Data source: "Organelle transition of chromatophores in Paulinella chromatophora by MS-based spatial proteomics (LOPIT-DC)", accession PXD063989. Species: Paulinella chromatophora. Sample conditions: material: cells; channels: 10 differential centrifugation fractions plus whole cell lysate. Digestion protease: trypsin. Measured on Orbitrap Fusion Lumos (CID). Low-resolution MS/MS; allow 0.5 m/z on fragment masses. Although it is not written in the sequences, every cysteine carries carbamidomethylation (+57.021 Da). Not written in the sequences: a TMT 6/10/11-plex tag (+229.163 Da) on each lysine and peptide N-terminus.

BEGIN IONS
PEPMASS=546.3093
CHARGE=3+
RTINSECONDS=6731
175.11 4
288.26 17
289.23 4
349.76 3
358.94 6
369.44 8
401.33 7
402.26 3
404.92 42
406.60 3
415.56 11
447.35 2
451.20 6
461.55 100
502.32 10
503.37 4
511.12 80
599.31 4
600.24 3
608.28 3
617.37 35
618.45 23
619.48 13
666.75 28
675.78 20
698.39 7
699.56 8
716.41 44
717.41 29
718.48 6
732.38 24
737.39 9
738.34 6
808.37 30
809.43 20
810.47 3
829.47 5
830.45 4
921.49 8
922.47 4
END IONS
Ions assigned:
m/z 175.11: y1
m/z 288.26: y2
m/z 401.33: y3
m/z 502.32: y4
m/z 617.37: y5
m/z 716.41: y6
m/z 358.94: y6++
m/z 829.47: y7
m/z 415.56: y7++
m/z 608.28: b4
m/z 737.39: b5
m/z 369.44: b5++
m/z 808.37: b6
m/z 404.92: b6++
m/z 921.49: b7
m/z 461.55: b7++
m/z 511.12: b8++
m/z 732.38: b12++
m/z 599.31: y5-H2O
m/z 698.39: y6-H2O
m/z 349.76: y6-H2O++
m/z 675.78: y12++ or b11++
m/z 503.37: y4 isotope
m/z 738.34: b5 isotope
m/z 809.43: b6 isotope
m/z 922.47: b7 isotope
Best match: GYSAEAIVDTILR, 99%
PTMs: only the fixed ones
Precursor mass error: +1.6 ppm
Backbone bonds with an ion: 9 of 12
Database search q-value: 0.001
Neutral mass: 1635.906 Da
Order taken from the database: G1-A4